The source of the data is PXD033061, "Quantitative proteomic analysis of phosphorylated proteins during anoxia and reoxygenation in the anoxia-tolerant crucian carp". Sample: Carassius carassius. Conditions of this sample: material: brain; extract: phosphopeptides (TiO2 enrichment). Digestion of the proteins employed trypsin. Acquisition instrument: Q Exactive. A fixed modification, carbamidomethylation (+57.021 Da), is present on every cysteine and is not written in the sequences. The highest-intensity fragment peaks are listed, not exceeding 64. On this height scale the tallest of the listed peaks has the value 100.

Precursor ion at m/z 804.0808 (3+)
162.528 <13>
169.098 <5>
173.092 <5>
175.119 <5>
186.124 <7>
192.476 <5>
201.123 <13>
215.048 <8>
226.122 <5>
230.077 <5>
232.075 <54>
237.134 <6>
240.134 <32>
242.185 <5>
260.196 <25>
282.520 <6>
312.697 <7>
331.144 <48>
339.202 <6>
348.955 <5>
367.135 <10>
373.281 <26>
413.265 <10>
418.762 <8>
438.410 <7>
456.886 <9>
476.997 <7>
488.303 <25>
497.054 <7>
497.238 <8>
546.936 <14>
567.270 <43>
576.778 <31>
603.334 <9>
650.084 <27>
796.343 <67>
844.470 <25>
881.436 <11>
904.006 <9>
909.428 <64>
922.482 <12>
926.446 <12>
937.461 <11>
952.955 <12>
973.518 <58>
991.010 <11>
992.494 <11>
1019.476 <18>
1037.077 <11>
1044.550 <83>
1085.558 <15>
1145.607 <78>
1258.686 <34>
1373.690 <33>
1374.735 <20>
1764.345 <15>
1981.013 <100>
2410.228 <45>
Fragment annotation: {"1981.013": "y18", "1044.550": "y9", "1145.607": "y10", "796.343": "b8", "909.428": "b9", "973.518": "y8", "232.075": "b2", "331.144": "b3", "2410.228": "prec", "567.270": "b5", "1258.686": "y11", "1373.690": "y12", "576.778": "b11++", "373.281": "y3", "260.196": "y2", "844.470": "y7", "488.303": "y4", "1019.476": "b19++", "952.955": "b18-H2O++", "922.482": "y17++", "991.010": "y18++", "367.135": "internal HGGD", "603.334": "y5", "237.134": "internal VH", "242.185": "y2-H2O", "230.077": "internal GGD", "173.092": "internal TA"}
Assignment: ACVVHGGDLKDLTAEQLDDILK (prob. 0.99)
Modified residues: only the fixed ones; Formula: C103H172N28O36S; Matched intensity: 74%; From protein: Sodium/potassium-transporting ATPase subunit alpha (atp1a1b, A0A6P6KQ07); Protein positions: 664-685; Precursor neutral mass: 2409.221 Da; Stretches of unproven order: A1-C2, G6-D8, Q16-L17, L21-K22